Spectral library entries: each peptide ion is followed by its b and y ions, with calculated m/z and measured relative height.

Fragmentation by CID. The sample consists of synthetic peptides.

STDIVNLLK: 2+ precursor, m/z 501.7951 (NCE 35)
peak(147.113, 40) [y1]
peak(189.087, 240) [b2]
peak(244.166, 30) [y4^2]
peak(260.197, 80) [y2]
peak(304.114, 210) [b3]
peak(373.281, 60) [y3]
peak(407.755, 40) [y7^2]
peak(417.198, 290) [b4]
peak(458.279, 110) [y8^2]
peak(487.324, 360) [y4]
peak(516.266, 100) [b5]
peak(586.392, 740) [y5]
peak(630.309, 50) [b6]
peak(699.476, 250) [y6]
peak(743.393, 60) [b7]
peak(814.503, 1000) [y7]
peak(856.477, 120) [b8]

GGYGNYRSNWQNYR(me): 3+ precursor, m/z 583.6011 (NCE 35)
peak(189.135, 30) [y1]
peak(233.624, 20) [y3^2]
peak(278.114, 50) [b3]
peak(297.653, 20) [y4^2]
peak(335.135, 40) [b4]
peak(352.198, 30) [y2]
peak(384.675, 10) [b7^2]
peak(390.693, 70) [y5^2]
peak(447.714, 40) [y6^2]
peak(449.178, 20) [b5]
peak(466.241, 220) [y3]
peak(485.212, 60) [b9^2]
peak(491.230, 40) [y7^2]
peak(569.281, 160) [y8^2]
peak(578.252, 60) [b10^2]
peak(594.299, 220) [y4]
peak(612.241, 10) [b6]
peak(642.281, 150) [b11^2]
peak(650.813, 310) [y9^2]
peak(699.303, 40) [b12^2]
peak(707.834, 350) [y10^2]
peak(736.345, 1000) [y11^2]
peak(768.342, 20) [b7]
peak(780.379, 100) [y5]
peak(817.877, 110) [y12^2]
peak(855.374, 20) [b8]
peak(894.422, 10) [y6]
peak(969.417, 40) [b9]
peak(981.454, 10) [y7]
peak(1155.497, 10) [b10]

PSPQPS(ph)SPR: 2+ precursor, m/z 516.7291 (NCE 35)
peak(185.092, 20) [b2]
peak(359.204, 20) [y3]
peak(376.160, 270) [y6^2]
peak(410.203, 70) [b4]
peak(424.687, 420) [y7^2]
peak(468.203, 1000) [y8^2]
peak(507.256, 60) [b5]
peak(526.202, 30) [y4]
peak(623.255, 80) [y5]
peak(751.313, 20) [y6]
peak(848.366, 50) [y7]

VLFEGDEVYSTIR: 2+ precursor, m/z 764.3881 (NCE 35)
peak(288.203, 44) [y2]
peak(360.228, 78) [b3]
peak(369.711, 11) [y6^2]
peak(389.251, 167) [y3]
peak(434.232, 11) [y7^2]
peak(476.283, 456) [y4]
peak(489.271, 100) [b4]
peak(491.746, 22) [y8^2]
peak(520.256, 33) [y9^2]
peak(546.292, 122) [b5]
peak(584.778, 44) [y10^2]
peak(639.346, 645) [y5]
peak(658.312, 1000) [y11^2]
peak(661.319, 133) [b6]
peak(714.854, 156) [y12^2]
peak(738.414, 322) [y6]
peak(790.362, 122) [b7]
peak(867.457, 156) [y7]
peak(889.430, 322) [b8]
peak(982.484, 211) [y8]
peak(1039.505, 600) [y9]
peak(1052.494, 256) [b9]
peak(1139.526, 33) [b10]
peak(1168.548, 289) [y10]
peak(1240.573, 44) [b11]
peak(1315.616, 278) [y11]
peak(1353.657, 78) [b12]

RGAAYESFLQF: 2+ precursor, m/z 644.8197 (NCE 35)
peak(294.145, 120) [y2]
peak(356.204, 20) [b4]
peak(407.229, 50) [y3]
peak(441.709, 90) [b8^2]
peak(498.251, 590) [b9^2]
peak(519.267, 60) [b5]
peak(554.297, 40) [y4]
peak(562.280, 1000) [b10^2]
peak(735.342, 70) [b7]
peak(770.372, 30) [y6]
peak(882.410, 370) [b8]
peak(933.435, 20) [y7]
peak(995.495, 380) [b9]
peak(1123.553, 90) [b10]

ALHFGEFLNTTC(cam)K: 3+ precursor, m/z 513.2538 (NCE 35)
peak(255.123, 20) [y4^2]
peak(307.143, 50) [y2]
peak(312.145, 100) [y5^2]
peak(322.187, 20) [b3]
peak(328.164, 10) [b6^2]
peak(368.687, 60) [y6^2]
peak(401.698, 180) [b7^2]
peak(408.191, 180) [y3]
peak(442.221, 30) [y7^2]
peak(458.240, 1000) [b8^2]
peak(469.256, 20) [b4]
peak(506.742, 70) [y8^2]
peak(509.239, 30) [y4]
peak(526.277, 10) [b5]
peak(565.785, 130) [b10^2]
peak(616.309, 20) [b11^2]
peak(623.282, 490) [y5]
peak(655.320, 120) [b6]
peak(677.316, 10) [y11^2]
peak(696.324, 30) [b12^2]
peak(736.366, 30) [y6]
peak(802.388, 300) [b7]
peak(915.472, 110) [b8]
peak(1029.515, 20) [b9]

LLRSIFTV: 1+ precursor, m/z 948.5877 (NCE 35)
peak(366.202, 220) [y3]
peak(383.277, 490) [b3]
peak(470.309, 240) [b4]
peak(566.318, 290) [y5]
peak(583.393, 190) [b5]
peak(722.420, 400) [y6]
peak(730.461, 460) [b6]
peak(831.509, 1000) [b7]
peak(835.504, 60) [y7]

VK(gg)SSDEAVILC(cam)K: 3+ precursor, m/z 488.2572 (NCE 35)
peak(267.159, 120) [y4^2]
peak(307.143, 90) [y2]
peak(316.694, 270) [y5^2]
peak(342.214, 40) [b2]
peak(352.212, 100) [y6^2]
peak(380.677, 70) [b6^2]
peak(416.196, 370) [b7^2]
peak(416.733, 140) [y7^2]
peak(420.228, 590) [y3]
peak(429.246, 20) [b3]
peak(465.730, 820) [b8^2]
peak(474.247, 30) [y8^2]
peak(516.278, 20) [b4]
peak(517.763, 10) [y9^2]
peak(522.272, 520) [b9^2]
peak(533.312, 1000) [y4]
peak(561.279, 80) [y10^2]
peak(578.814, 90) [b10^2]
peak(631.305, 100) [b5]
peak(632.380, 400) [y5]
peak(658.829, 50) [b11^2]
peak(682.348, 30) [y11^2]
peak(703.417, 60) [y6]
peak(760.347, 100) [b6]
peak(831.384, 390) [b7]
peak(832.460, 130) [y7]
peak(930.453, 160) [b8]

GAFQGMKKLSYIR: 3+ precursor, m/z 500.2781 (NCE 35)
peak(175.119, 41) [y1]
peak(276.134, 327) [b3]
peak(288.203, 41) [y2]
peak(326.195, 82) [y5^2]
peak(360.679, 82) [b7^2]
peak(390.242, 122) [y6^2]
peak(404.193, 41) [b4]
peak(424.726, 82) [b8^2]
peak(451.266, 347) [y3]
peak(454.290, 163) [y7^2]
peak(461.214, 41) [b5]
peak(481.268, 857) [b9^2]
peak(519.810, 122) [y8^2]
peak(524.784, 41) [b10^2]
peak(538.298, 1000) [y4]
peak(548.321, 1000) [y9^2]
peak(592.255, 82) [b6]
peak(606.316, 20) [b11^2]
peak(612.350, 469) [y10^2]
peak(651.382, 469) [y5]
peak(662.858, 20) [b12^2]
peak(685.884, 939) [y11^2]
peak(720.350, 82) [b7]
peak(721.403, 41) [y12^2]
peak(779.477, 102) [y6]
peak(848.445, 122) [b8]

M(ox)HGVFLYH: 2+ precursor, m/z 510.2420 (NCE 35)
peak(156.077, 520) [y1]
peak(221.099, 490) [b4^2]
peak(285.102, 530) [b2]
peak(319.140, 220) [y2]
peak(342.123, 160) [b3]
peak(351.176, 20) [b6^2]
peak(368.195, 10) [y6^2]
peak(432.224, 200) [y3]
peak(432.707, 40) [b7^2]
peak(436.724, 190) [y7^2]
peak(441.191, 240) [b4]
peak(579.293, 330) [y4]
peak(588.260, 140) [b5]
peak(678.361, 170) [y5]
peak(701.344, 220) [b6]
peak(735.382, 1000) [y6]
peak(864.407, 810) [b7]
peak(872.441, 90) [y7]

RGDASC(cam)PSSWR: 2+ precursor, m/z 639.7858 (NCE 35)
peak(214.130, 30) [b2]
peak(329.157, 640) [b3]
peak(361.198, 40) [y2]
peak(396.677, 30) [y6^2]
peak(400.194, 60) [b4]
peak(440.193, 10) [y7^2]
peak(448.230, 40) [y3]
peak(459.690, 20) [b9^2]
peak(487.226, 60) [b5]
peak(535.262, 20) [y4]
peak(632.315, 290) [y5]
peak(647.257, 170) [b6]
peak(744.309, 20) [b7]
peak(792.346, 80) [y6]
peak(831.341, 160) [b8]
peak(879.378, 110) [y7]
peak(918.373, 270) [b9]
peak(950.415, 1000) [y8]
peak(1065.442, 70) [y9]
peak(1104.453, 220) [b10]
peak(1122.463, 230) [y10]